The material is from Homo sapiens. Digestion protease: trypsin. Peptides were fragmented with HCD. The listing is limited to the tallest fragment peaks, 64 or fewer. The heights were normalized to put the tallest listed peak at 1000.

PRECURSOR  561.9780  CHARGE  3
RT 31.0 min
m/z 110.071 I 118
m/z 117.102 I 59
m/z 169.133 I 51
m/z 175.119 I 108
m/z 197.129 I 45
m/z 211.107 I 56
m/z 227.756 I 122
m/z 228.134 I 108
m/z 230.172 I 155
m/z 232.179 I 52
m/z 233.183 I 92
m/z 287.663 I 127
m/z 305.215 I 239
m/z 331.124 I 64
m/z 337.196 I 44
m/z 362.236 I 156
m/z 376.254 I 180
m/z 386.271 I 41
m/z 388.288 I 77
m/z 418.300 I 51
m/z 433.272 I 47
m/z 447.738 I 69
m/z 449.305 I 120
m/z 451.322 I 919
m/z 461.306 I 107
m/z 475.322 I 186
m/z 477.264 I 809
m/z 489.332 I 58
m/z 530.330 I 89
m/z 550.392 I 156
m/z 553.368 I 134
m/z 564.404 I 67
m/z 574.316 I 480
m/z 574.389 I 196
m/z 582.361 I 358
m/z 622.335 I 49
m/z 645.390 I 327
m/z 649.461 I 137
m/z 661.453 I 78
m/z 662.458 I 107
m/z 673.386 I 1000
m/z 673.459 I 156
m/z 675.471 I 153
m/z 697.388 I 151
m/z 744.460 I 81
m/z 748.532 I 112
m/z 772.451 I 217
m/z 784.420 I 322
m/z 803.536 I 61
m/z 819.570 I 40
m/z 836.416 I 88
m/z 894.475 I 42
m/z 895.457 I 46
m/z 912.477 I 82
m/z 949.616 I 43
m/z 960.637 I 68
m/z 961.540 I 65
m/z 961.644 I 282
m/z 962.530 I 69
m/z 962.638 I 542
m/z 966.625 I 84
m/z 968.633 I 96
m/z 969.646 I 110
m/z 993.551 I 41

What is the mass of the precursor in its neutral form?
1682.912 Da, obtained as 3 × (m/z − 1.00728).

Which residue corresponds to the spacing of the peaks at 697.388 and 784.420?
Gap: 87.032 | Match: serine (S) | Residue mass: 87.032

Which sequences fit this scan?
[TMTpro]-GDPVVQSDMK[TMTpro]
Match confidence: very high

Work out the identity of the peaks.
169.133 = PV-CO internal, 197.129 = PV internal, 228.134 = VQ internal, 305.215 = whole tag, 331.124 = QSD internal, 362.236 = b1, 447.738 = y5-H2O^2, 451.322 = y1, 477.264 = b2, 574.316 = b3, 582.361 = y2, 645.390 = a4, 673.386 = b4, 697.388 = y3, 744.460 = a5, 772.451 = b5, 784.420 = y4, 894.475 = y5-H2O, 895.457 = y5-NH3, 912.477 = y5

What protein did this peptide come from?
Heat shock 70 kDa protein 1A (HSPA1A, P0DMV8), residues 79 to 88.

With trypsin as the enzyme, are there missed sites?
None.